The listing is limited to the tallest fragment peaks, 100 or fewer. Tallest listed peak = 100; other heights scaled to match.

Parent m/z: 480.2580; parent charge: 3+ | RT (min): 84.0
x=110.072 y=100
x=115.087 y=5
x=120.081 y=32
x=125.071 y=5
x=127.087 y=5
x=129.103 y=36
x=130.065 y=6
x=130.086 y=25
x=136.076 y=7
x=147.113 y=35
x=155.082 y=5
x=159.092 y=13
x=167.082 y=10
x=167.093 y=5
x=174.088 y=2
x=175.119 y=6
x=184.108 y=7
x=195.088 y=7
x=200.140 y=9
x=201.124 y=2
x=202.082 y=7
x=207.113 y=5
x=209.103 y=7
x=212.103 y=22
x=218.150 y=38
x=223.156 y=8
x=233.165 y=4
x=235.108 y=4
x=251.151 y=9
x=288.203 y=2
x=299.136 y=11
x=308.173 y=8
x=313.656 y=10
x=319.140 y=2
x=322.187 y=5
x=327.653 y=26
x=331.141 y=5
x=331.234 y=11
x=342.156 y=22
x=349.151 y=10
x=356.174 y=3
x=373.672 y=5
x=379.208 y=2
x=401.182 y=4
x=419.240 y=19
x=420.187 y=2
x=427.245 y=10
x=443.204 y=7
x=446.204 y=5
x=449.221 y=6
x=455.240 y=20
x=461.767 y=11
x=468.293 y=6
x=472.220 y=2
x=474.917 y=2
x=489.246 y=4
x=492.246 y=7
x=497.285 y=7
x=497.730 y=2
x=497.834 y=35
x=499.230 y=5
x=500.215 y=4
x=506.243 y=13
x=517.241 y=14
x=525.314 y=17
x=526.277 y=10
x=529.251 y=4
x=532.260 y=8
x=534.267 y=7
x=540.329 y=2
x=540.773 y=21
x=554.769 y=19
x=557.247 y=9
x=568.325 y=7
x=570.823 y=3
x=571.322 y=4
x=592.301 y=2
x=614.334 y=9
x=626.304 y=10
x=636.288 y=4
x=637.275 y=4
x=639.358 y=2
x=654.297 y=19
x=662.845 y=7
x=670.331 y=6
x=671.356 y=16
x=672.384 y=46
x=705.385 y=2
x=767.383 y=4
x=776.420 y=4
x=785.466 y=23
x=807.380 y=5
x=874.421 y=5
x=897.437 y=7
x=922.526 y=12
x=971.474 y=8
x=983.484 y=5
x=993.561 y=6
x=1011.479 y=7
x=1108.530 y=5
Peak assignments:
147.113	y1 +K
218.150	y2 +A
331.234	y3 +I
468.293	y4 +H
525.314	y5 +G
672.384	y6 +F
785.466	y7 +I
922.526	y8 +H
461.767	y8^2
993.561	y9 +A
497.285	y9^2
570.823	y10^2 +F
614.334	y11^2 +S
671.356	y12^2 +N
212.103	b2 +PN
299.136	b3 +S
446.204	b4 +F
517.241	b5 +A
654.297	b6 +H
327.653	b6^2
767.383	b7 +I
971.474	b9 +FG
1108.530	b10 +H
554.769	b10^2
129.103	y1-H2O
130.086	y1-NH3
200.140	y2-H2O
201.124	y2-NH3
662.845	y12-NH3^2
499.230	b5-H2O
500.215	b5-NH3
636.288	b6-H2O
637.275	b6-NH3
319.140	b6-NH3^2
449.221	b8-NH3^2
184.108	a2
489.246	a5
626.304	a6
167.093	internal GH-CO
174.088	internal NS-CO
195.088	internal GH
202.082	internal NS
207.113	internal SF-CO
209.103	internal AH
223.156	internal HI-CO
235.108	internal SF
251.151	internal HI
308.173	internal GHI
322.187	internal AHI
331.141	internal NSF-H2O
342.156	internal FGH
349.151	internal NSF
356.174	internal FAH
379.208	internal GHIA
420.187	internal NSFA
443.204	internal SFAH
455.240	internal HIFG
110.072	immonium H
120.081	immonium F
571.322	y10^2 13C
Leading candidate: PNSFAHIFGHIAK
Probability correct: 99%
Modifications: none
Intensity explained: 73%
Cleavages seen: 12 of 12
From protein: Kinesin-like protein KIF3A (KIF3A, Q9Y496)
Species: Homo sapiens
Stretches of unproven order: none

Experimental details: Material from Homo sapiens was analysed. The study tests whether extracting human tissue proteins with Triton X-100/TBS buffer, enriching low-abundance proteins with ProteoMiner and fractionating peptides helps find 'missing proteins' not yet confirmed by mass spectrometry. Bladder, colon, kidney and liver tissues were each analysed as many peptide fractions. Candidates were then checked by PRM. The sample: material: kidney tissue; method: LC-MS/MS, Q Exactive HF. Fragmentation type: HCD.